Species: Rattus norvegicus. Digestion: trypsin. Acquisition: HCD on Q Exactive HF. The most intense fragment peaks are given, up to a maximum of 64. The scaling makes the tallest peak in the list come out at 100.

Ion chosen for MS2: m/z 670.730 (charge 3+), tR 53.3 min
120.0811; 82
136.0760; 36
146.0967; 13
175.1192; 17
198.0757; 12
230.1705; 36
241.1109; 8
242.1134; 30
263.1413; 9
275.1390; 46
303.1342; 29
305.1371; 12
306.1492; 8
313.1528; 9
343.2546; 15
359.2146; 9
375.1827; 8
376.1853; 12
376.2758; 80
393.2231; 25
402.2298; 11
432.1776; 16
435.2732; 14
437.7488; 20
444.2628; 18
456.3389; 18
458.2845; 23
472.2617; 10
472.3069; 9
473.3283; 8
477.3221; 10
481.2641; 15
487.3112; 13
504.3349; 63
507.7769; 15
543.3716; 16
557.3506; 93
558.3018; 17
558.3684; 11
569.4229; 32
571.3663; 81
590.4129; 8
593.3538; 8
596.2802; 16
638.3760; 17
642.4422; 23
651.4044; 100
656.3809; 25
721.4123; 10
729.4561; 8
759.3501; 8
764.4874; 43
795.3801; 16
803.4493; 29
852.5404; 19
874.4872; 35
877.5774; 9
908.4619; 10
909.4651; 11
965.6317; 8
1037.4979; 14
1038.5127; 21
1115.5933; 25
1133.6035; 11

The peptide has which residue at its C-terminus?
The residue is lysine (K).

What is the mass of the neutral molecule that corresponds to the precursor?
With 1.00728 as the proton mass, (m/z − 1.00728) × 3 = 2009.168 Da.

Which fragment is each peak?
376.2758: y1 | 504.3349: y2 | 651.4044: y3 | 764.4874: y4 | 877.5774: y5 | 343.2546: b1 | 458.2845: b2 | 656.3809: b4 | 803.4493: b5 | 874.4872: b6 | 1133.6035: b9 | 487.3112: y2-NH3 | 638.3760: b4-H2O | 1115.5933: b9-H2O | 120.0811: imm F | 230.1705: cleaved tag

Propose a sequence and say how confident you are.
(tmt)-LDPTFASATLLFQK(tmt)
Estimated confidence: 99%

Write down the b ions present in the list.
b1, b2, b4, b5, b6 and b9.

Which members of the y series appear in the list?
y1, y2, y3, y4 and y5.

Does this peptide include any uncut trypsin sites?
It has none.